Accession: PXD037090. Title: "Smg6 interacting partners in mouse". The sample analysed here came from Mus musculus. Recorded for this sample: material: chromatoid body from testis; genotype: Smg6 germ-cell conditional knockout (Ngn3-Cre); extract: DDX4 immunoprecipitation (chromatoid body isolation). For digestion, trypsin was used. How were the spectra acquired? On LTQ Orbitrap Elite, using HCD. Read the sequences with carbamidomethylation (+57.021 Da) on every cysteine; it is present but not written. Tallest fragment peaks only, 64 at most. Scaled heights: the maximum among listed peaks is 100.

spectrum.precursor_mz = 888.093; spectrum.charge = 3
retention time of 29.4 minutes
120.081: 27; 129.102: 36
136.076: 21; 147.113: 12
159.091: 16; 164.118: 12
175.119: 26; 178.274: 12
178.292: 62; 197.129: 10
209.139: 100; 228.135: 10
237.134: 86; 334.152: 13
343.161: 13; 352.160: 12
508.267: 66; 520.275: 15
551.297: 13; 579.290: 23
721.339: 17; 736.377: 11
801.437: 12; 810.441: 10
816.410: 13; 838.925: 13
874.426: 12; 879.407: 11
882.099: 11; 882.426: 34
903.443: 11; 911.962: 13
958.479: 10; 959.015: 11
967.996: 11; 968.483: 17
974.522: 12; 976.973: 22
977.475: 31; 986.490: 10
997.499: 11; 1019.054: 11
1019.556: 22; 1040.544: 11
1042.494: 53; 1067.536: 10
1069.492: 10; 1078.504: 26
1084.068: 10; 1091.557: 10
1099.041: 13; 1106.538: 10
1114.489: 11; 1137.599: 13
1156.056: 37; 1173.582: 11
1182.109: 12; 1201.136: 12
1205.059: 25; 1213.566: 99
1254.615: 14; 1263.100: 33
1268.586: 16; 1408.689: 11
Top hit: HVDNIMFENHTVADRFLDFWR (confidence 0.99)
Mods: none | Theoretical neutral mass: 2661.2547 Da | Bonds covered: 12 of 20 | Source protein: Nuclear protein localization protein 4 homolog (Nploc4, P60670) | Protein positions: 222-242 | Species: Mus musculus | Neutral mass: 2661.257 Da
Fragment ions:
120.081: 27 Imm-F; 129.102: 36 ?
136.076: 21 ?; 147.113: 12 ?
159.091: 16 Imm-W; 164.118: 12 ?
175.119: 26 y1; 178.274: 12 ?
178.292: 62 ?; 197.129: 10 ?
209.139: 100 a2; 228.135: 10 internal NI
237.134: 86 b2; 334.152: 13 b3-H2O
343.161: 13 internal DNI; 352.160: 12 b3
508.267: 66 y3; 520.275: 15 y7^2+
551.297: 13 a5; 579.290: 23 b5
721.339: 17 ?; 736.377: 11 y5
801.437: 12 ?; 810.441: 10 ?
816.410: 13 ?; 838.925: 13 y13^2+
874.426: 12 ?; 879.407: 11 ?
882.099: 11 parent-H2O^3+; 882.426: 34 parent-NH3^3+
903.443: 11 y14^2+; 911.962: 13 ?
958.479: 10 ?; 959.015: 11 ?
967.996: 11 ?; 968.483: 17 ?
974.522: 12 ?; 976.973: 22 y15^2+
977.475: 31 y15^2+ isotope; 986.490: 10 ?
997.499: 11 ?; 1019.054: 11 ?
1019.556: 22 ?; 1040.544: 11 ?
1042.494: 53 y16^2+; 1067.536: 10 ?
1069.492: 10 b18-NH3^2+; 1078.504: 26 ?
1084.068: 10 ?; 1091.557: 10 ?
1099.041: 13 y17^2+; 1106.538: 10 ?
1114.489: 11 ?; 1137.599: 13 ?
1156.056: 37 y18^2+; 1173.582: 11 ?
1182.109: 12 ?; 1201.136: 12 ?
1205.059: 25 y19-NH3^2+; 1213.566: 99 y19^2+
1254.615: 14 ?; 1263.100: 33 y20^2+
1268.586: 16 ?; 1408.689: 11 y11-NH3